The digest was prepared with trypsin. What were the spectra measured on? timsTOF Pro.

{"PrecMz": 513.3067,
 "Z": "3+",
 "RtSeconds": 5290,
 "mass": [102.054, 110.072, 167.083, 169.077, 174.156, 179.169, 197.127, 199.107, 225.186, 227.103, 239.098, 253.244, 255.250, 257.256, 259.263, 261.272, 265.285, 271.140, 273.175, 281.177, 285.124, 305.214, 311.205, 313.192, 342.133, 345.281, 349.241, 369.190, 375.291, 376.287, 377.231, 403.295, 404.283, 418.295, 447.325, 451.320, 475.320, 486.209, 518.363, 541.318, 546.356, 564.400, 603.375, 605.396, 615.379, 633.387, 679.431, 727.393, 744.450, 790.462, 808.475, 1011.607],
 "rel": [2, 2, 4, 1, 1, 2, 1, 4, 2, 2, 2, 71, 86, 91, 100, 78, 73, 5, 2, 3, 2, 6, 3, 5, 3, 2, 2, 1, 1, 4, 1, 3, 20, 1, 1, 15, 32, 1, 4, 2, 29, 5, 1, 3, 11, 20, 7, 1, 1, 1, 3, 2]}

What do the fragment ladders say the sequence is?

The precursor ion at m/z 513.3067 carries charge 3+, so its neutral mass is 1536.898 Da.

Beginning at water plus a proton (19.018), read the y ions from the C-terminus:
y1 451.320: +432.302 = K(+304.21)
y2 564.400: +113.080 = L/I
y3 679.431: +115.031 = D
y4 808.475: +129.044 = E
From the last y ion to the whole peptide (MH+): 729.43 = an unread stretch

b ladder, read from the N-terminal end, beginning with a proton (1.007):
b1 404.283: +403.276 = V with the terminal +304.21
b2 475.320: +71.037 = A
b3 546.356: +71.036 = A
b4 633.387: +87.031 = S

The complement of y 808.475 lies 97.05 from b 633.387: P

The peptide that matches is (+304.21)-VAASPEDLK(+304.21), with a calculated mass of 1536.901 Da. These steps cannot tell L from I.

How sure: firm
Marked peaks:
| m/z | ion |
|---|---|
| 451.32 | y1 |
| 564.40 | y2 |
| 679.43 | y3 |
| 808.48 | y4 |
| 404.28 | b1 |
| 475.32 | b2 |
| 546.36 | b3 |
| 633.39 | b4 |
| 790.46 | y4-H2O |
| 615.38 | b4-H2O |
| 376.29 | a1 |
| 447.33 | a2 |
| 518.36 | a3 |
| 605.40 | a4 |
| 102.05 | immonium E |
| 305.21 | tag ion |